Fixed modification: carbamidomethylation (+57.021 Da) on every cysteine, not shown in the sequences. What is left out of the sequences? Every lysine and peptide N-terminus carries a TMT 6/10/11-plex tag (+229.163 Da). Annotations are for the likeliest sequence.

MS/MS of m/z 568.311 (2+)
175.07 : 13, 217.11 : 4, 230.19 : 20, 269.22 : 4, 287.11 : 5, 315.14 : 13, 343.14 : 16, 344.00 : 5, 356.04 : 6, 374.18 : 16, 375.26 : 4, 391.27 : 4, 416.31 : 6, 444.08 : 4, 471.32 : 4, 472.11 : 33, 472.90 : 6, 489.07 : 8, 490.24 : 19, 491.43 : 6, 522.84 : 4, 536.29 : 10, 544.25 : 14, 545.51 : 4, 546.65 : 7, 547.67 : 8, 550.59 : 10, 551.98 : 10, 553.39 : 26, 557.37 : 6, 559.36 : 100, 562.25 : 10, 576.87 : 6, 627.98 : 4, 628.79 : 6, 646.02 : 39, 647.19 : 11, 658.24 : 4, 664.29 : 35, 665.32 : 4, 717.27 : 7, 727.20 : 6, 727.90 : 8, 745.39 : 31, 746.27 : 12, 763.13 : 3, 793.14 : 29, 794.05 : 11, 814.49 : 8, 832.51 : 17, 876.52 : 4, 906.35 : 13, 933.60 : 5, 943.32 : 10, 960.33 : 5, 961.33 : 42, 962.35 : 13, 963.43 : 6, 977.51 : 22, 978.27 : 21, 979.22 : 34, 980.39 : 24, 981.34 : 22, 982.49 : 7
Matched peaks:
175.07 → y1
391.27 → y3
490.24 → y4
664.29 → y6
793.14 → y7
343.14 → b1
472.11 → b2
646.02 → b4
745.39 → b5
832.51 → b6
961.33 → b7
287.11 → y2-NH3
374.18 → y3-NH3
814.49 → b6-H2O
943.32 → b7-H2O
315.14 → a1
375.26 → y3-NH3 13C
491.43 → y4 13C
647.19 → b4 13C
665.32 → y6 13C
746.27 → b5 13C
794.05 → y7 13C
962.35 → b7 13C
Leading candidate: LESSVSER (0.99)
Modifications: only the fixed ones
Backbone bonds with an ion: 6 of 7
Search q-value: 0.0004
Precursor neutral mass: 1134.607 Da
Residues whose order the peaks leave open: none

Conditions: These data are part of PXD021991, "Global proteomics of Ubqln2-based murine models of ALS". The study's record names Homo sapiens and Mus musculus. Experimental condition: material: hippocampus; tmt channels: Ubqln2 knockout and wild type littermates mixed; method: TMT10-plex SPS-MS3, Orbitrap Fusion; fraction: 9. Protein digestion was performed with trypsin. MS2 fragmentation method: CID. Low-resolution MS/MS; allow 0.5 m/z on fragment masses.